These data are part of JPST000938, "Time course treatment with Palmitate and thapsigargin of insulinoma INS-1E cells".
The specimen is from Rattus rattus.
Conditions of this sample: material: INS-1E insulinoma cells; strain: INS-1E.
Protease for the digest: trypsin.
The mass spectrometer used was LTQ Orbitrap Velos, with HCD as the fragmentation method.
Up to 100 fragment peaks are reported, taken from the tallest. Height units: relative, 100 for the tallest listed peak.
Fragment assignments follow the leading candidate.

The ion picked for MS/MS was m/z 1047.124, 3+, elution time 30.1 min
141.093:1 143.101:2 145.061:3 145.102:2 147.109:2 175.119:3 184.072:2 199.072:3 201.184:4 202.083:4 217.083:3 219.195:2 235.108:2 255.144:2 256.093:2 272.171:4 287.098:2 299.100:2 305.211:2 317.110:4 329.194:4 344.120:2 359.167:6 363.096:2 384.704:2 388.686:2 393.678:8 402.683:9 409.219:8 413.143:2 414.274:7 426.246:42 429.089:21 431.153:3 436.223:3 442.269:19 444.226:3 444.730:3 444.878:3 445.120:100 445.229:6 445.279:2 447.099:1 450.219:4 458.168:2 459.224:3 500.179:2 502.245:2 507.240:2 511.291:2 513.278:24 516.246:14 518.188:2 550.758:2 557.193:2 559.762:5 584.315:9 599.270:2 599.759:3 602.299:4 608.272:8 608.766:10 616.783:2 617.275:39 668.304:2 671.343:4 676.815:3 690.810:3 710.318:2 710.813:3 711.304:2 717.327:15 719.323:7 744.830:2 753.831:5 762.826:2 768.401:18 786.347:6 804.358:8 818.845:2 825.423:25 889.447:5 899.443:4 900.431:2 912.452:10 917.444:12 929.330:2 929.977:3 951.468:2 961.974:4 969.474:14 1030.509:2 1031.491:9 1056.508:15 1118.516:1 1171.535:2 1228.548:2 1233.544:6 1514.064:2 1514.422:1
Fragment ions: y1+ 175.119, y2+ 272.171, y3+ 329.194, y4+ 426.246, y5+ 513.278, y6+ 584.315, y7+ 671.343, y8+ 768.401, y8++ 384.704, y9+ 825.423, y10+ 912.452, y11+ 969.474, y12+ 1056.508, y13+ 1171.535, y14+ 1228.548, b1+ 442.269, b2+ 602.299, b3+ 717.327, b3++ 359.167, b4+ 804.358, b4++ 402.683, b5+ 917.444, b5++ 459.224, b6+ 1031.491, b6++ 516.246, b7+ 1118.516, b7++ 559.762, b8+ 1233.544, b8++ 617.275, b9++ 690.810, b10++ 719.323, b11++ 762.826, y2-NH3+ 255.144, y4-NH3+ 409.219, y11-H2O+ 951.468, b4-H2O+ 786.347, b4-H2O++ 393.678, b5-H2O+ 899.443, b5-H2O++ 450.219, b6-H2O++ 507.240, b7-H2O++ 550.758, b8-H2O++ 608.272, b8-NH3++ 608.766, b10-H2O++ 710.318, b10-NH3++ 710.813, b11-H2O++ 753.831, b12-NH3++ 818.845, a1+ 414.274, a5+ 889.447, int(GS) 145.061, int(NS-H2O) 184.072, int(SE-H2O) 199.072, int(NS) 202.083, int(SE) 217.083, int(GGGD) 287.098, int(NSD-H2O) 299.100, int(NSD) 317.110, int(C(cam)DS) 363.096, tag ion 305.211, b10-NH3++ iso1 711.304
Ranked matches: {"(itraq8)-HC(cam)DSINSDFGSESGGGGDSGSGPSASPGPR": 0.99}
Modified residues: an iTRAQ 8-plex tag on the N-terminus and carbamidomethylation on C2 | Theoretical neutral mass: 3138.3488 Da | Explained intensity: 68% | Backbone bonds with an ion: 25 of 29 | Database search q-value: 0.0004 | Source protein: Serine/threonine-protein kinase Nek9 (Nek9, A0A8I6AQL7)